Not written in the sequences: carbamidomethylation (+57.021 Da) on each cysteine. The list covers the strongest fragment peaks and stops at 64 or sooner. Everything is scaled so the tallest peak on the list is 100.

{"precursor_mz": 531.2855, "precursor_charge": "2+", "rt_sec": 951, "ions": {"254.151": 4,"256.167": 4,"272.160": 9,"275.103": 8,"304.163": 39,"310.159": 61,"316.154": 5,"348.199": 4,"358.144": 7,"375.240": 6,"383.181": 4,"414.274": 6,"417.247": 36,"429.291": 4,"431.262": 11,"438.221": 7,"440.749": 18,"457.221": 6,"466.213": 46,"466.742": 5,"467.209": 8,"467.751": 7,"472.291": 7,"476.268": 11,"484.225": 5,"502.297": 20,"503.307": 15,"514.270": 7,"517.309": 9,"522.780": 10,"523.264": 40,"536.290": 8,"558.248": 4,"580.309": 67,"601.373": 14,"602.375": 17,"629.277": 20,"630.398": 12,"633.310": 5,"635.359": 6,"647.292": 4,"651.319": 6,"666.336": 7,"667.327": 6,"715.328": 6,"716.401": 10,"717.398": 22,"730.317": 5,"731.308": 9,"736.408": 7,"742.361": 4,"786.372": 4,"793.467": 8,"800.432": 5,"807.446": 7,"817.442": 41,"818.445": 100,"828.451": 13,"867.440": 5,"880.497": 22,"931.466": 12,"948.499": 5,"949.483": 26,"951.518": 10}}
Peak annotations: y4+ (431.262), y5+ +A (502.297), y6+ +V (601.373), y7+ +D (716.401), y8+ +T (817.442), y9+ +M (948.499), y8-NH3+ (800.432), y9-NH3+ (931.466), prec-NH3++ (522.780)
Best hit: IMTDVAGNIK (90%)
Elemental formula: C45H80N12O15S | Precursor error: -2.1 ppm | Bond coverage: 6 of 9 | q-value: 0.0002 | From protein: Malate dehydrogenase (mdh, Q6ZZC6) | Organism: Myxococcus xanthus | Neutral mass: 1060.556 Da | Order not shown by the fragments: G7-K10
Likely also present: AALATVYPTR, charge 2, m/z 531.80; its peaks: b3+ (256.167), y4+ (536.290), y5+ (635.359), y6+ (736.408), y7+ (807.446)

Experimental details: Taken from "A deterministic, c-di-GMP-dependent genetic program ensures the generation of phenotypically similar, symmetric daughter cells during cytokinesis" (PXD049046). The sample originates from Myxococcus xanthus. Protease used: trypsin. The mass spectrometer used was Orbitrap Exploris 480, with HCD as the fragmentation method.